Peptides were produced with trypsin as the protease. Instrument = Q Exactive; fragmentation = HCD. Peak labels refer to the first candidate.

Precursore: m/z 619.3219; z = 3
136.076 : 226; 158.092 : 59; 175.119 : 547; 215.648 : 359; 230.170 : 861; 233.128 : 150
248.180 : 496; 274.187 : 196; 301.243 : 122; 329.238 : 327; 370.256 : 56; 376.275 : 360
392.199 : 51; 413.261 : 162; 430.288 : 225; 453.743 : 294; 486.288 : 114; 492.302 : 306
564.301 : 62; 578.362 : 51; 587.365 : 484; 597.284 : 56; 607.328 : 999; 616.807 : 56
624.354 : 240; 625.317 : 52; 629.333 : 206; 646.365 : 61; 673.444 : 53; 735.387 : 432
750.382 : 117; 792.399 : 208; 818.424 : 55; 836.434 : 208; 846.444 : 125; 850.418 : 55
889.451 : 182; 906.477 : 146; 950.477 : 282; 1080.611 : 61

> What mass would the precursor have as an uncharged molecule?
In daltons, 1854.944, from (m/z − 1.00728) × 3.

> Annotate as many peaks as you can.
y1: 175.119
y3: 430.288
y3++: 215.648
y5: 646.365
y7: 906.477
y7++: 453.743
y10++: 625.317
b1: 329.238
b2: 492.302
b3: 607.328
b4: 735.387
b5: 836.434
b6: 950.477
y1-NH3: 158.092
y3-NH3: 413.261
y5-NH3: 629.333
y6-NH3: 792.399
y7-NH3: 889.451
y10-NH3++: 616.807
b5-H2O: 818.424
a1: 301.243
Imm-Y: 136.076
tag ion: 230.170

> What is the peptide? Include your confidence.
[+229.1629]-VYDQTNPYTDVRR
Estimated confidence: confident, 99%

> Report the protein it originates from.
Ubiquitin carboxyl-terminal hydrolase 24 (USP24, Q9UPU5), residues 2017 to 2029.